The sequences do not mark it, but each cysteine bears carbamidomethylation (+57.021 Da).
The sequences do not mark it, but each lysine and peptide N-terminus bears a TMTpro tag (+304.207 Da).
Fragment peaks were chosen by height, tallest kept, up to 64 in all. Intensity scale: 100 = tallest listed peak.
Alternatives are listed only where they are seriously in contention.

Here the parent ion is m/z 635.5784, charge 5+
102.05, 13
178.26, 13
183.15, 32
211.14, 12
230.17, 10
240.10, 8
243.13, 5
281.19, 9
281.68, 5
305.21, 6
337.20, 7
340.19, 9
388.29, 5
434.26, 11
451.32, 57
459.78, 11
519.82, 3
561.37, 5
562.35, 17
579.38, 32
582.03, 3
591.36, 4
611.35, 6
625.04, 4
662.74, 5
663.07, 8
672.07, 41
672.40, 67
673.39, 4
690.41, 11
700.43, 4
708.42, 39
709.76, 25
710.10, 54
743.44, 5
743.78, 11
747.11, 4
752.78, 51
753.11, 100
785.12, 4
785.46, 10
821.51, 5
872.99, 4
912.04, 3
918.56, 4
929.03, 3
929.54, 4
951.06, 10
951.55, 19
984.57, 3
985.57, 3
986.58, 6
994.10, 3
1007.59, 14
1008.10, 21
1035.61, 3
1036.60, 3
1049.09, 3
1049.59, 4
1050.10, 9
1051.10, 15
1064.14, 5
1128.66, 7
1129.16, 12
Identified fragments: b14^3+ isotope at 753.11; b12^3+ isotope at 672.40; y1 at 451.32; b13^3+ isotope at 710.10; b14^3+ at 752.78; b12^3+ at 672.07; y3 at 708.42; PI-CO internal at 183.15; y2 at 579.38; b13^3+ at 709.76; b12^2+ isotope at 1008.10; b11^2+ isotope at 951.55; y2-NH3 at 562.35; b12^2+ at 1007.59; imm. E at 102.05; PI internal at 211.14; b14^2+ isotope at 1129.16; y3-H2O at 690.41; b1 at 434.26; y5^2+ at 459.78; b8-H2O^2+ at 785.46; b11^2+ at 951.06; LEP internal at 340.19; b14^2+ at 1128.66; b5^2+ at 611.35; cleaved tag at 305.21; b13^2+ at 1064.14; y4 at 821.51; EI internal at 243.13; y2-NH3^2+ at 281.68; y2-H2O at 561.37; y5 at 918.56; b10^3+ at 591.36; b15^3+ at 785.12; y13-NH3^2+ at 912.04
Interpretation: EPEKEIRPALELLEPIEQK
Probability correct: 99%
Elemental formula: C125[13C]21H244N28[15N]6O42
Explained intensity: 81%
Bond coverage: 11 of 18
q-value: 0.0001
From protein: Rab GDP dissociation inhibitor beta (Gdi2, Q61598)
Observed mass: 3172.856 Da
Residues whose order the peaks leave open: P2-E5, I6-L10

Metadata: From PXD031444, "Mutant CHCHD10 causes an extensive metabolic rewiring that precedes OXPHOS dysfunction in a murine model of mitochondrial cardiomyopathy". The sample was taken from Mus musculus. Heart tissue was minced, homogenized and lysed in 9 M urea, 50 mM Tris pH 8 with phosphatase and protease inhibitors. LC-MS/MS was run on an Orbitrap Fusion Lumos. Recorded for this sample: material: heart. Digestion protease: trypsin. The peptide ions were fragmented by HCD; the mass spectrometer was Orbitrap Fusion Lumos.